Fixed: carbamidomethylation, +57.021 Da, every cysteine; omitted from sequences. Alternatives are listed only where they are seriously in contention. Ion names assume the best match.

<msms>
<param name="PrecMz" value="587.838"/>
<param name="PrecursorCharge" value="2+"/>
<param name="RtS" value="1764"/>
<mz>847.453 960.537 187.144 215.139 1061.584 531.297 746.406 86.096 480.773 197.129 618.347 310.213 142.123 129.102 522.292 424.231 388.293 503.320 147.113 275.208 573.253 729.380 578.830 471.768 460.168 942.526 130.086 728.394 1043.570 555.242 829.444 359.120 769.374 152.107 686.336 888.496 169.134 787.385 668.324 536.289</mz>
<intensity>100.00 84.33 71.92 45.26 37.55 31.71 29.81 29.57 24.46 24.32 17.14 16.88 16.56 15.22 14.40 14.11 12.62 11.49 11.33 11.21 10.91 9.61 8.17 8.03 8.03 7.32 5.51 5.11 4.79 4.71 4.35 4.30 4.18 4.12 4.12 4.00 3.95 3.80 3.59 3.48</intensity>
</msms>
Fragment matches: imm. L/I 86.10; y1-H2O 129.10; y1-NH3 130.09; y1 147.11; a2 187.14; b2-H2O 197.13; b2 215.14; y2 275.21; b3-H2O 310.21; int. QDD 359.12; y3 388.29; y7^2+ 424.23; int. TQDD 460.17; y8-H2O^2+ 471.77; y8^2+ 480.77; y4 503.32; y9-H2O^2+ 522.29; y9^2+ 531.30; precursor-H2O^2+ 578.83; y5 618.35; y6-H2O 728.39; y6-NH3 729.38; y6 746.41; b7-H2O 769.37; b7 787.39; y7-H2O 829.44; y7 847.45; y8-H2O 942.53; y8 960.54; y9-H2O 1043.57; y9 1061.58
Plausible peptides:
1. ITLTQDDLKK, confident
Calculated monoisotopic mass: 1173.6605 Da
Bonds covered: 9 of 9
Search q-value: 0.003
Observed mass: 1173.661 Da
Order not fixed by the main ion series: none

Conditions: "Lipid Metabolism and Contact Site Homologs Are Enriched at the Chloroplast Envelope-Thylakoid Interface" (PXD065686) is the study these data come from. The sample analysed here came from Lathyrus oleraceus. Sample details: material: chloroplast membrane fraction; extract: sucrose gradient membrane fraction, in-gel tryptic digest. Digestion protease: trypsin. The instrument used was Orbitrap Eclipse.